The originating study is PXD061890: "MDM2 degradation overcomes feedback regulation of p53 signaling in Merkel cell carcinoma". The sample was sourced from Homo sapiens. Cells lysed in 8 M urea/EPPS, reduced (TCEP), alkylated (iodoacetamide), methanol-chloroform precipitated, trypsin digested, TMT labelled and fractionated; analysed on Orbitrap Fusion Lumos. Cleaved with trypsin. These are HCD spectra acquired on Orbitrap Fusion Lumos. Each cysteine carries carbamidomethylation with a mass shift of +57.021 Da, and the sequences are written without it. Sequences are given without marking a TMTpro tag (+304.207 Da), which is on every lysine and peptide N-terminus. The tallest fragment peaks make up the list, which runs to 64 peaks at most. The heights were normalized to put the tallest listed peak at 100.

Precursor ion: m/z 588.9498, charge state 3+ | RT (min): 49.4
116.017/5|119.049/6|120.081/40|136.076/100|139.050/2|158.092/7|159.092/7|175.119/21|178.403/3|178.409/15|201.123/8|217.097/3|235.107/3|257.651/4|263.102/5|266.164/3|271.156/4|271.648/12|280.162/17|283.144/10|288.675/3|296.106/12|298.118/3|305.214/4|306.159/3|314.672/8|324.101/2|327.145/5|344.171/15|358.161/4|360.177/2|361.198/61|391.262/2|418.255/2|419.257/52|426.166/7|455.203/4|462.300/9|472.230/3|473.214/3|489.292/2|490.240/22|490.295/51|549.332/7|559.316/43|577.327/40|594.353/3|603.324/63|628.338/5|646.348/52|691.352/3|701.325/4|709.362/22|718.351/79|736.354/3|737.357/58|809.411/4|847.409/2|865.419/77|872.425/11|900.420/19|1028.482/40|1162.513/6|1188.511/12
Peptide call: NASCYFDIEWR
Estimated confidence: 99%
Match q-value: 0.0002
Protein: Fascin (FSCN1, Q16658)
Protein positions: 331-341
Assignments: 175.119: y1 | 361.198: y2 | 490.240: y3 | 603.324: y4 | 718.351: y5 | 865.419: y6 | 1028.482: y7 | 1188.511: y8 | 419.257: b1 | 490.295: b2 | 577.327: b3 | 737.357: b4 | 900.420: b5 | 1162.513: b7 | 158.092: y1-NH3 | 344.171: y2-NH3 | 472.230: y3-H2O | 473.214: y3-NH3 | 701.325: y5-NH3 | 847.409: y6-H2O | 559.316: b3-H2O | 391.262: a1 | 462.300: a2 | 549.332: a3 | 709.362: a4 | 872.425: a5 | 235.107: internal FD-CO | 263.102: internal FD | 296.106: internal CY-CO | 324.101: internal CY | 358.161: internal DIE | 426.166: internal YFD | 120.081: Imm-F | 136.076: Imm-Y | 159.092: Imm-W | 305.214: intact tag